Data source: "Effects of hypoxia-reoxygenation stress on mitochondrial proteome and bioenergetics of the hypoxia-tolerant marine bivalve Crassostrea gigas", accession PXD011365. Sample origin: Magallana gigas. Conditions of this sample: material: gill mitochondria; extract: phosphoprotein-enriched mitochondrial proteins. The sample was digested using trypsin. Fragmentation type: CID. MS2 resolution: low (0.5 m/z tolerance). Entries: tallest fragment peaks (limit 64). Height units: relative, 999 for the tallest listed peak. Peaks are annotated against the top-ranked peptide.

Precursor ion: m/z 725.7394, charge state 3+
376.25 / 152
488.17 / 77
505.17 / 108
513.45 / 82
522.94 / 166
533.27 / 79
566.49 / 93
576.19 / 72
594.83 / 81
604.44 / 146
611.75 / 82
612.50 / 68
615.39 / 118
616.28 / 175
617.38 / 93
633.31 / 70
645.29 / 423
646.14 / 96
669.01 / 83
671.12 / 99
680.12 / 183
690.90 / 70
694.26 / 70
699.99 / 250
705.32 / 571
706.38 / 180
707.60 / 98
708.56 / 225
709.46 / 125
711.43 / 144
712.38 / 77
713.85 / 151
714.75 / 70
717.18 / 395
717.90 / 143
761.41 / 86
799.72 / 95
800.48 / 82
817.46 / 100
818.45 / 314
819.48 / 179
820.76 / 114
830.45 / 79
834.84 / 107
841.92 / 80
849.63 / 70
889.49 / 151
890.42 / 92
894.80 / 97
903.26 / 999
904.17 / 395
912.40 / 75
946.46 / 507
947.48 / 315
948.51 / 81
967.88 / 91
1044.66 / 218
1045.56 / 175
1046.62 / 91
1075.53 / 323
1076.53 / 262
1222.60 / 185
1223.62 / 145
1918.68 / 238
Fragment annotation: y9 at 1044.66; y9(2+) at 522.94; y12(2+) +EGK at 680.12; y16(2+) at 903.26; y17(3+) +K at 645.29; b8 at 946.46; b10(2+) +GK at 566.49; b15(2+) at 841.92; y5-H2O or b16-H2O(3+) at 604.44; b5 or y11(2+) at 615.39; b7 or y7-NH3 at 817.46; y9 13C at 1045.56
Interpretation: LEKPFSN(+0.98)EGKPLVIQFTVK
Certainty: 70%
Measured neutral mass: 2174.196 Da